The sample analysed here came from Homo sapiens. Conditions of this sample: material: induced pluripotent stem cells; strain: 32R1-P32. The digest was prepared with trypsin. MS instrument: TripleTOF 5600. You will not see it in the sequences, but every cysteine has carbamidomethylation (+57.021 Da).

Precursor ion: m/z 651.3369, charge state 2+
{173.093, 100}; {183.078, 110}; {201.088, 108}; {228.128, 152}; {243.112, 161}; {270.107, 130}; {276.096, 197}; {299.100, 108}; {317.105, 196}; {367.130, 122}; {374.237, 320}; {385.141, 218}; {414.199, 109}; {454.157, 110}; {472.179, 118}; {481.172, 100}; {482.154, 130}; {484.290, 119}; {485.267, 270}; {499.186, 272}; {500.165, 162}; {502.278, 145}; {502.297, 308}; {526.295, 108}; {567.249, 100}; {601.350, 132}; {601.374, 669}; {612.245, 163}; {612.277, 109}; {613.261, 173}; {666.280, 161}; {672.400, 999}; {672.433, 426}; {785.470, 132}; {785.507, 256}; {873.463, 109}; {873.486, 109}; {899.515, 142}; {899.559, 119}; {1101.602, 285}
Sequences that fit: {"EASDNLAVQNLK": "99%"}
Modifications: none
Calculated monoisotopic mass: 1300.6623 Da
Matched intensity: 54%
Cleavages seen: 6 of 11
Protein match: eIF-2-alpha kinase GCN2 (EIF2AK4, Q9P2K8)
Position in protein: 1502-1513
Species: Homo sapiens
Precursor neutral mass: 1300.659 Da
Fragment annotation:
y6 672.400
y5 601.374
y3 374.237
y4 502.297
y10 1101.602
b5-H2O 499.186
y4-NH3 485.267
b4-H2O 385.141
b5-NH3 500.165
y8 899.515
b3-H2O 270.107
y4-H2O 484.290
b2-H2O 183.078
internal DNLA 414.199
b2 201.088
a2 173.093